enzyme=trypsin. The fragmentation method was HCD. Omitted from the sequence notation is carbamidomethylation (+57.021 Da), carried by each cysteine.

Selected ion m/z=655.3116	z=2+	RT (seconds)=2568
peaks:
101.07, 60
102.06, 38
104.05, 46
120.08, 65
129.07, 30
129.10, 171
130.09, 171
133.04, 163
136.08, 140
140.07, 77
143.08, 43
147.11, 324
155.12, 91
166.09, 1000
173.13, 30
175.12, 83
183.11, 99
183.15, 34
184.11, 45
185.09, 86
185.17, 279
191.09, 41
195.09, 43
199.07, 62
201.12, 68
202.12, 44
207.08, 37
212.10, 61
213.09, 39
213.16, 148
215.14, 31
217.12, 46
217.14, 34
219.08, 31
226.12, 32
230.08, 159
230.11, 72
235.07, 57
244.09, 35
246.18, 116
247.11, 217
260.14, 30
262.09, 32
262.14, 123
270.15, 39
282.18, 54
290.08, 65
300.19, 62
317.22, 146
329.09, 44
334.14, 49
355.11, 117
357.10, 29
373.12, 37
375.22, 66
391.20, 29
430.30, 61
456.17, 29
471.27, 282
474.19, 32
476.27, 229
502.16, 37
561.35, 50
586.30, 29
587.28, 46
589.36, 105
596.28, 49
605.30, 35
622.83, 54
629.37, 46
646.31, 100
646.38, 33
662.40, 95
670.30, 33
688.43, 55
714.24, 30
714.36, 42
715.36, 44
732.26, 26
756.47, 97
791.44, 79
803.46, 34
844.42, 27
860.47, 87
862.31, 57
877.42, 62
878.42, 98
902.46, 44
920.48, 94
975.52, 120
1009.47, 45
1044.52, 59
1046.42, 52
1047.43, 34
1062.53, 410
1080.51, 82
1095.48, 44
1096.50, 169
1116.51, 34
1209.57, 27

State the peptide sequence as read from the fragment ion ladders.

Precursor m/z 655.3116 at 2+ works out to 1308.609 Da neutral mass.

In the y series, reading runs from the C-terminus and begins at water plus a proton (19.018):
y1 147.11: +128.09 = K
y2 246.18: +99.07 = V
y3 317.22: +71.04 = A
y4 430.30: +113.08 = L/I
y5 561.35: +131.05 = M
y6 662.40: +101.05 = T
y7 791.44: +129.04 = E
y8 920.48: +129.04 = E
y9 1080.51: +160.03 = C(+57.02)
From the last y ion to the intact peptide (MH+): 229.11 = perhaps Q + T (order unknown)

Sequence with mass gaps: <gap 229.11>CEETMLAVK. Any L could be I.

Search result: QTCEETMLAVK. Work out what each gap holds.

Gap 229.11 -> QT (229.106)
Its calculated mass is 1308.605 Da, and the precursor gives 1308.609.

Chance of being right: 99%
Assigned peaks:
101.07,a1
102.06,imm. E
104.05,imm. M
129.10,y1-H2O
130.09,y1-NH3
133.04,imm. C(cam)
147.11,y1
202.12,a2
212.10,b2-H2O
213.09,b2-NH3
230.11,b2
246.18,y2
300.19,y3-NH3
317.22,y3
373.12,b3-NH3
430.30,y4
502.16,b4-NH3
561.35,y5
646.31,p-H2O++
662.40,y6
732.26,b6-NH3
791.44,y7
862.31,b7-H2O
902.46,y8-H2O
920.48,y8
1080.51,y9